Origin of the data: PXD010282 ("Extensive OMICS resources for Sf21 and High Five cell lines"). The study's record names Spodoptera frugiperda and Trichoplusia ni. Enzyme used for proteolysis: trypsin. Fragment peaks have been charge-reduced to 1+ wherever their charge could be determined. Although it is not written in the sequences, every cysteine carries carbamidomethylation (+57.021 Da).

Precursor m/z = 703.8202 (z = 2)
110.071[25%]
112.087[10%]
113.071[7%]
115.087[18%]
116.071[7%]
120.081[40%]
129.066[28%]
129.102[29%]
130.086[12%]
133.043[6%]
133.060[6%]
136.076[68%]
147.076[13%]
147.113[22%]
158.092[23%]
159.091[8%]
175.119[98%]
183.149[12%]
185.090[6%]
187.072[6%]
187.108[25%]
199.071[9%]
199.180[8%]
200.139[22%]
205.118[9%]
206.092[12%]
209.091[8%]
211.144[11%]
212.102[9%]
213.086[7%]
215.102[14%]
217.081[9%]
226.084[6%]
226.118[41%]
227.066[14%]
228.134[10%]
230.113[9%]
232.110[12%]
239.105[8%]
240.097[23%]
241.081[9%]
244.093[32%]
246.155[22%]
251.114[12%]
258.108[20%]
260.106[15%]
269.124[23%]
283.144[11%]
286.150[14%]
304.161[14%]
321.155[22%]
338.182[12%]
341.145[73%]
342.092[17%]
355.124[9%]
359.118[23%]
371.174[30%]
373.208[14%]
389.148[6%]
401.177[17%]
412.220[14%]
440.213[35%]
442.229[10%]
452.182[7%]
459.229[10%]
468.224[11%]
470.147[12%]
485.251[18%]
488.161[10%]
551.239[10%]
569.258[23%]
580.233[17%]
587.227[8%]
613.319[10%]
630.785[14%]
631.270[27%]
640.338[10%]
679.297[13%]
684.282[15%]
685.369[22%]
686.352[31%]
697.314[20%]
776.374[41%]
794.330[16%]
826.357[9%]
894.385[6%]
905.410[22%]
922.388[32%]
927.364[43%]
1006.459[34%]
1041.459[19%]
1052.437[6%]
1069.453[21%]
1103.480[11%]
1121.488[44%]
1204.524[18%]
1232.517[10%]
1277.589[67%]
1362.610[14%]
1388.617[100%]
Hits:
1. ERDTEYQFYR (99%)
Formula: C62H87N17O21
Calculated mass: 1405.6262 Da
Error: -0.3 ppm
Explained intensity: 37%
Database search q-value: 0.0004
Residues the ladder does not order: none
Fragment annotation:
112.087: imm. R-NH3
120.081: imm. F
136.076: imm. Y
158.092: y1-NH3+
175.119: y1+
269.124: b2-NH3+
286.150: b2+
321.155: y2-NH3+
338.182: y2+
401.177: b3+
468.224: y3-NH3+
485.251: y3+
630.785: y9-NH3++
631.270: b5+
776.374: y5+
794.330: b6+
905.410: y6+
922.388: b7+
1006.459: y7+
1041.459: a8+
1052.437: b8-NH3+
1069.453: b8+
1103.480: y8-H2O+
1121.488: y8+
1204.524: a9+
1232.517: b9+
1277.589: y9+